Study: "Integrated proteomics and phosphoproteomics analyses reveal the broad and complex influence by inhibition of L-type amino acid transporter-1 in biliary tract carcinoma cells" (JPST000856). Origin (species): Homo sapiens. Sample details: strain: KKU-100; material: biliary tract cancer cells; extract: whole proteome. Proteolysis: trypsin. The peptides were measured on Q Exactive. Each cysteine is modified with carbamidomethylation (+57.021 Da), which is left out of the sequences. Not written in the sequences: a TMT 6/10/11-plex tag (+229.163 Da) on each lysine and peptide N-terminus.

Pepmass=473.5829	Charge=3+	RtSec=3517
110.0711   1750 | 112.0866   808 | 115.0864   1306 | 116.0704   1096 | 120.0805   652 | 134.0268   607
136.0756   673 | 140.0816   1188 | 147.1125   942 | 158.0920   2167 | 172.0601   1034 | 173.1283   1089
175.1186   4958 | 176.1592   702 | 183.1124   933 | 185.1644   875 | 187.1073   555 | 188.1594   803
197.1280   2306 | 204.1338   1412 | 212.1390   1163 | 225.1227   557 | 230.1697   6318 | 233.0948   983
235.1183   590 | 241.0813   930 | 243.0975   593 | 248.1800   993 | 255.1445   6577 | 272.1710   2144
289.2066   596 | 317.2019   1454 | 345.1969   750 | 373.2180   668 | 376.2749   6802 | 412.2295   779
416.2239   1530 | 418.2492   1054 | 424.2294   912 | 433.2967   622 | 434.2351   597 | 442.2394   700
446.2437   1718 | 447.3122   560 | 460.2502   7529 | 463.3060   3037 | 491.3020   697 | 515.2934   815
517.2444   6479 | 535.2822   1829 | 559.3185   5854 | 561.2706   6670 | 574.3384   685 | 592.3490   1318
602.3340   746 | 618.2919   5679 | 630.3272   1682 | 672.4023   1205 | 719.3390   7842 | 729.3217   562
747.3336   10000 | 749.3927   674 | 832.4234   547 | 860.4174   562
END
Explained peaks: 112.0866: R-NH3 immonium, 158.0920: y1-NH3+, 175.1186: y1+, 187.1073: internal VS, 230.1697: intact tag, 255.1445: y2-NH3+, 272.1710: y2+, 289.2066: a1+, 317.2019: b1+, 373.2180: y3+, 418.2492: a2+, 442.2394: y4-H2O+, 446.2437: b2+, 460.2502: y4+, 559.3185: y5+, 561.2706: b3+, 618.2919: b4+, 672.4023: y6+, 719.3390: a5+, 729.3217: b5-H2O+, 747.3336: b5+, 832.4234: a6+, 860.4174: b6+
ID: SEDGEIVSTPR
Estimated probability: 0.99
PTMs: only the fixed ones
Formula: C56[13C]4H100N15[15N]O23
Theoretical neutral mass: 1417.7252 Da
Error: +1.2 ppm
Intensity explained: 59%
Bonds covered: 10 of 10
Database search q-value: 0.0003
Protein's organism: Homo sapiens